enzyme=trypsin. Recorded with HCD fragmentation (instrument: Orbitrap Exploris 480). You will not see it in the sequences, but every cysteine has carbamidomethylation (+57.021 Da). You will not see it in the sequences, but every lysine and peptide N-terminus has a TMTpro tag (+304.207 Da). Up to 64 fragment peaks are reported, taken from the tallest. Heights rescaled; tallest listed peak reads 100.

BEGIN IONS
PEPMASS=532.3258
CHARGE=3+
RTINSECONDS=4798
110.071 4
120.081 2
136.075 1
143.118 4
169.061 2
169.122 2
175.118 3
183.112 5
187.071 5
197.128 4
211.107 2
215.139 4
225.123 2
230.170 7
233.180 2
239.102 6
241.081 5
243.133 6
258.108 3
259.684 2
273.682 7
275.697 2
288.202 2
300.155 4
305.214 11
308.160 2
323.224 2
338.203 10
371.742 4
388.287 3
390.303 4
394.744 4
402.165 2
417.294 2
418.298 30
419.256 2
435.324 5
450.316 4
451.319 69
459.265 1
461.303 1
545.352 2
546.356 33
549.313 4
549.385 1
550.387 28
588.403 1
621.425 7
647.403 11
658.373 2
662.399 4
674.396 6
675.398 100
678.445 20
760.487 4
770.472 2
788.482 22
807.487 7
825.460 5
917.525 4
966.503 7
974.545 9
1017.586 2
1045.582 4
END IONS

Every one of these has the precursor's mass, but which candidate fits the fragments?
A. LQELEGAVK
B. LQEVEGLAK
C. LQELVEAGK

Option A: LQELEGAVK.

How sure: confident, 99%
Fragment ions:
m/z 451.319: y1
m/z 550.387: y2
m/z 275.697: y2++
m/z 621.425: y3
m/z 678.445: y4
m/z 807.487: y5
m/z 418.298: b1
m/z 546.356: b2
m/z 675.398: b3
m/z 788.482: b4
m/z 917.525: b5
m/z 974.545: b6
m/z 1045.582: b7
m/z 658.373: b3-NH3
m/z 770.472: b4-H2O
m/z 390.303: a1
m/z 647.403: a3
m/z 760.487: a4
m/z 1017.586: a7
m/z 169.061: internal EG-H2O
m/z 187.071: internal EG
m/z 215.139: internal EL-CO
m/z 225.123: internal EL-H2O
m/z 243.133: internal EL
m/z 258.108: internal QE
m/z 300.155: internal LEG
m/z 305.214: cleaved tag